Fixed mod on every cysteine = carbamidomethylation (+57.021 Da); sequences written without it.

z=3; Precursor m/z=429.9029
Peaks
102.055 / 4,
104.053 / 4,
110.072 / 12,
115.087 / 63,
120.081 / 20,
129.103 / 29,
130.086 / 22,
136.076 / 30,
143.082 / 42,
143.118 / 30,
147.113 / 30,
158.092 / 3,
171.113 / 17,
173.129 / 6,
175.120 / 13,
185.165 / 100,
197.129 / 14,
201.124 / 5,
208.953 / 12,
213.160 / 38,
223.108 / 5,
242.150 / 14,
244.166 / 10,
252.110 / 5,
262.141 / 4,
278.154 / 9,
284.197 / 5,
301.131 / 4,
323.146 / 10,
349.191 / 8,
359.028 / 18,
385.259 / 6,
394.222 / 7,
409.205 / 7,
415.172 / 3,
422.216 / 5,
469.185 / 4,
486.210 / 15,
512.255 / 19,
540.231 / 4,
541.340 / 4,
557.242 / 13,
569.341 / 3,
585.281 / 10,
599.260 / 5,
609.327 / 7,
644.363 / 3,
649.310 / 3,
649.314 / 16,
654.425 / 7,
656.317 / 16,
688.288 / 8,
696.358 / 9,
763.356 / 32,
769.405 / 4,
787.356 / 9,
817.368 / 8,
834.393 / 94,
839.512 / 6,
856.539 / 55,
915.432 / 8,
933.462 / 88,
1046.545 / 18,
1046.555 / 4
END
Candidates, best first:
* AAVIVANHYAMK - 90%
Mods: none
Precursor mass error: +4.9 ppm
Matched intensity: 71%
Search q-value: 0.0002
Taxon: Trypanosoma brucei
Neutral mass: 1286.687 Da
Annotated peaks: imm. M (104.053); imm. H (110.072); a2 (115.087); y1-H2O (129.103); y1-NH3 (130.086); imm. Y (136.076); b2 (143.082); internal AV-CO (143.118); y1 (147.113); internal AV (171.113); internal VI-CO (185.165); internal VI (213.160); b3 (242.150); internal NH (252.110); y2 (278.154); internal AVI (284.197); internal HY (301.131); internal ANH (323.146); y3 (349.191); internal NHY (415.172); internal VANH (422.216); internal ANHY (486.210); y4 (512.255); y5 (649.314); y6 (763.356); y7-NH3 (817.368); y7 (834.393); y8 (933.462); y9 (1046.545)

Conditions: Derived from Trypanosoma brucei. Recorded for this sample: material: cells; time: bloodstream form. Proteins were proteolysed with trypsin. Instrument | Q Exactive. Fragments with a clear isotope pattern were recalculated as singly charged ions.